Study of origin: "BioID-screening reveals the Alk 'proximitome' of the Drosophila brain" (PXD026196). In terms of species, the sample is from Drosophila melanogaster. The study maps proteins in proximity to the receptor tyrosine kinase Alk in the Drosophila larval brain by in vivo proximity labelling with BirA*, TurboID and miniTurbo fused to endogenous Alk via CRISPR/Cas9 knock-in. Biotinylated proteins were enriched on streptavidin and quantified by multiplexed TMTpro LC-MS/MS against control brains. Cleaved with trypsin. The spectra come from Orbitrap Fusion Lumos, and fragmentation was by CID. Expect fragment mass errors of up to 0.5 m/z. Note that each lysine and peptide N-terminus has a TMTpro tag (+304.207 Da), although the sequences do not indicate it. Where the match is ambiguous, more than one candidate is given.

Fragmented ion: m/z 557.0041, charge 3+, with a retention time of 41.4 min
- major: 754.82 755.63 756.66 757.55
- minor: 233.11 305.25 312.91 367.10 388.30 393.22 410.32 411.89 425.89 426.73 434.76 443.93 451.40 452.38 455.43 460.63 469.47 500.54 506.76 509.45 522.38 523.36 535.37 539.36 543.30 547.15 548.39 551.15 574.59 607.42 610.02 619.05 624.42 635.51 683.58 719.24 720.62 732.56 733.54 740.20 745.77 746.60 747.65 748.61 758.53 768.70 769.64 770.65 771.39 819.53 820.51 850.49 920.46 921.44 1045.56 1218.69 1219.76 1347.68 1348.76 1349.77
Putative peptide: YRPESPLAK (confidence 0.99)
Modified residues: only the fixed ones
Error: +2.9 ppm
Explained intensity: 20%
Backbone bonds with an ion: 6 of 8
Protein: Large ribosomal subunit protein eL8 (RpL7A, P46223)
Residues: 107-115
Species: Drosophila melanogaster
Measured neutral mass: 1667.990 Da
Order taken from the database: Y1-R2, P3-E4
Labelled peaks: y1 +K (451.40), y2 +A (522.38), y3 +L (635.51), y4 +P (732.56), y4^2+ (367.10), y5 +S (819.53), b2^2+ +YR (312.91), b4 +PE (850.49), b4^2+ (425.89), b5^2+ +S (469.47), b7^2+ +PL (574.59), b8 +A (1218.69), b8^2+ (610.02), b2-NH3 (607.42), precursor-H2O^3+ (551.15), y1 isotope (452.38), y4 isotope (733.54), y5 isotope (820.51), b8 isotope (1219.76)